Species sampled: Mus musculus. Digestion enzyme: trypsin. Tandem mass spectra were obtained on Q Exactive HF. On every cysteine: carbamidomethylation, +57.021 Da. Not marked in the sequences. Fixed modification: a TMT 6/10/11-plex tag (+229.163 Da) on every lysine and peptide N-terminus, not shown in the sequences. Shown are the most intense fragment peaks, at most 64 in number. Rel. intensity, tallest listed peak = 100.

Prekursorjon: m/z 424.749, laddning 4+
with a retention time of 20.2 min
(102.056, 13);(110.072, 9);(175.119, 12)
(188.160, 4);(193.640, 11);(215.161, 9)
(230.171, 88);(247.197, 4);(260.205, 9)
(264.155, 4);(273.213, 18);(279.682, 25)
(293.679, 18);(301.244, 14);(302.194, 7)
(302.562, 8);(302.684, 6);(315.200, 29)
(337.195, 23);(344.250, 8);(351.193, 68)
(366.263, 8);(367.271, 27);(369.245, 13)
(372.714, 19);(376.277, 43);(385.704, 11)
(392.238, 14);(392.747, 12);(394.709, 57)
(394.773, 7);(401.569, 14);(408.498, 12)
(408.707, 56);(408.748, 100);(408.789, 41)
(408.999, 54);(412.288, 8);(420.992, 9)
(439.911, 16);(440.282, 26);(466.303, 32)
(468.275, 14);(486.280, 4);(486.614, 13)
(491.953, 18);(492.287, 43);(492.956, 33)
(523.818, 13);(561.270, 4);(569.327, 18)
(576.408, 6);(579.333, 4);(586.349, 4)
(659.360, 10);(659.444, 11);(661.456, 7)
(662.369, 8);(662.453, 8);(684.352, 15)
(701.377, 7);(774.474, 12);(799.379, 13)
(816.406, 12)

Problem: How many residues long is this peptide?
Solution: Residue count: 8.

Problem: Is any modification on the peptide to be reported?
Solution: Yes. On the peptide: oxidation on M6.

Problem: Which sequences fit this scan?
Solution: RAEDDM[Oxidation]KK
Confidence: high, 99%
Next best: none in contention

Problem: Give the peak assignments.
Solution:
ion	m/z
Imm-E	102.056
b1++	193.640
cleaved tag	230.171
b3++	293.679
b4++	351.193
y2++	367.271
y1	376.277
b5++	408.707
p-CH4SO++++	408.748
p-CH4SO++++ isotope	408.999
b2-NH3	440.282
b3-NH3	569.327
b3	586.349
b4-NH3	684.352
b4	701.377
b5-NH3	799.379
b5	816.406

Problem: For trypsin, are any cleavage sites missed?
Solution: 2 skipped, after R1 and K7.

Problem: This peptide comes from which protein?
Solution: Troponin T, fast skeletal muscle (Tnnt3, Q9QZ47), residues 150 to 157.